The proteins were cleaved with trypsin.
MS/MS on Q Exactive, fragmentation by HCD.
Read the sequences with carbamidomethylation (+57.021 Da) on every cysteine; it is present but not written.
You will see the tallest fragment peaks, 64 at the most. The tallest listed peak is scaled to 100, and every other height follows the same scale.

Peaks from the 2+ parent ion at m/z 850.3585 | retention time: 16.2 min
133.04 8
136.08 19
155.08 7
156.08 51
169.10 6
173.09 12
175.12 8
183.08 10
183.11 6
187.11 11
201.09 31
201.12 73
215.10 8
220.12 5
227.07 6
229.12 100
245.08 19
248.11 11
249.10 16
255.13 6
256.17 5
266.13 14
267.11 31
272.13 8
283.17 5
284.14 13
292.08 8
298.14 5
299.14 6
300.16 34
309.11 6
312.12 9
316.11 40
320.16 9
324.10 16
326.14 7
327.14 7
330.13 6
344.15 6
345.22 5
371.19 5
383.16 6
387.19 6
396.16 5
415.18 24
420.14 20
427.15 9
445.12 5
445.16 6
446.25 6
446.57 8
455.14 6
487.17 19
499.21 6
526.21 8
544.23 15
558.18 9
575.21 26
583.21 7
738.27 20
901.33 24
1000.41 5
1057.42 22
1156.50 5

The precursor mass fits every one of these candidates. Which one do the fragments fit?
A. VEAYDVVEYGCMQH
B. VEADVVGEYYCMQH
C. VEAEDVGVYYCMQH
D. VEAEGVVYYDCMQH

C fits best. Ion types: b and y; matched: 6 for A, 8 for B, 12 for C and 6 for D.

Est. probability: 0.99
Labelled peaks: 133.04 -> imm. C(cam); 136.08 -> imm. Y; 156.08 -> y1; 173.09 -> internal EA-CO; 183.08 -> internal EA-H2O; 187.11 -> internal DV-CO; 201.09 -> internal EA; 201.12 -> a2; 215.10 -> internal DV; 227.07 -> internal ED-H2O; 229.12 -> b2; 245.08 -> internal ED; 256.17 -> internal VGV; 266.13 -> y2-H2O; 267.11 -> y2-NH3; 272.13 -> internal DVG; 284.14 -> y2; 292.08 -> internal CM; 299.14 -> internal YY-CO; 300.16 -> b3; 312.12 -> internal EAE-H2O; 316.11 -> internal AED; 320.16 -> internal GVY; 324.10 -> internal YC; 326.14 -> internal EDV-H2O; 327.14 -> internal YY; 330.13 -> internal EAE; 344.15 -> internal EDV; 371.19 -> internal DVGV; 415.18 -> y3; 420.14 -> internal CMQ; 445.16 -> internal EAED; 455.14 -> internal YCM; 487.17 -> internal YYC; 526.21 -> b5-H2O; 544.23 -> b5; 558.18 -> y4-NH3; 575.21 -> y4; 738.27 -> y5; 901.33 -> y6; 1000.41 -> y7; 1057.42 -> y8; 1156.50 -> y9